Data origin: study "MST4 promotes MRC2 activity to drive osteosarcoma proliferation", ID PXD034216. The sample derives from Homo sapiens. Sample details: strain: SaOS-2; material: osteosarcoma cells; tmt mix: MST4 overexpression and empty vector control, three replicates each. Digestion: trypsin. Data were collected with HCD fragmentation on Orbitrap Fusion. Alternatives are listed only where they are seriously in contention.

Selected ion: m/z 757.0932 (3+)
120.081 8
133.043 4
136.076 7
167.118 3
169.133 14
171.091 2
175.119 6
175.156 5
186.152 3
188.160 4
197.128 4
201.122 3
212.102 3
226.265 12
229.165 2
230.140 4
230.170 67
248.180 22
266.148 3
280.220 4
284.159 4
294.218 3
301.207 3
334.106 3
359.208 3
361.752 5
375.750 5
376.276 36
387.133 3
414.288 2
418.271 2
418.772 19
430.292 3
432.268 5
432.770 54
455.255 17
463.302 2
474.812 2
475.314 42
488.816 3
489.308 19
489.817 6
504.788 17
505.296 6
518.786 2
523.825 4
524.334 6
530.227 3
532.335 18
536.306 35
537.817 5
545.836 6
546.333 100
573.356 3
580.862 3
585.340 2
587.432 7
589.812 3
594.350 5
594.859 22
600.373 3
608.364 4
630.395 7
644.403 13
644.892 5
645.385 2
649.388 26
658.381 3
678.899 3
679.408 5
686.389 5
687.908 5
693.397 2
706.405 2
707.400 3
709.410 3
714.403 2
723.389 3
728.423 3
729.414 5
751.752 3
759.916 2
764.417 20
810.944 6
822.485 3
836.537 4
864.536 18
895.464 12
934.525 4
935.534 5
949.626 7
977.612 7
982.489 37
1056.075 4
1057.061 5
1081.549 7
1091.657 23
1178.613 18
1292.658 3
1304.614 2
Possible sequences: {"[+229.1629]-K[+229.1629]YNINPVSMDIC[+57.0215]K[+229.1629]": "near certain"}
Modifications: a TMT 6/10/11-plex tag on the N-terminus, a TMT 6/10/11-plex tag on K1, carbamidomethylation on C12 and a TMT 6/10/11-plex tag on K13
Chemical formula: C92[13C]12H172N21[15N]3O27S2
Matched intensity: 64%
Source protein: Alpha-aminoadipic semialdehyde synthase, mitochondrial (AASS, Q9UDR5)
Protein positions: 523-535
Order not shown by the fragments: none
Peak identities: 376.276: y1; 536.306: y2; 649.388: y3; 764.417: y4; 895.464: y5; 982.489: y6; 1081.549: y7; 1178.613: y8; 589.812: y8(2+); 1292.658: y9; 587.432: b1; 294.218: b1(2+); 375.750: b2(2+); 864.536: b3; 432.770: b3(2+); 977.612: b4; 489.308: b4(2+); 1091.657: b5; 546.333: b5(2+); 594.859: b6(2+); 644.403: b7(2+); 687.908: b8(2+); 810.944: b10(2+); 537.817: b5-17(2+); 678.899: b8-18(2+); 679.408: b8-17(2+); 836.537: a3; 949.626: a4; 169.133: int(PV-28); 197.128: int(PV); 212.102: int(NP); 266.148: int(PVS-18); 284.159: int(PVS); 334.106: int(SMD); 530.227: int(PVSMD); 133.043: C(cam) immonium; 136.076: Y immonium; 230.170: whole tag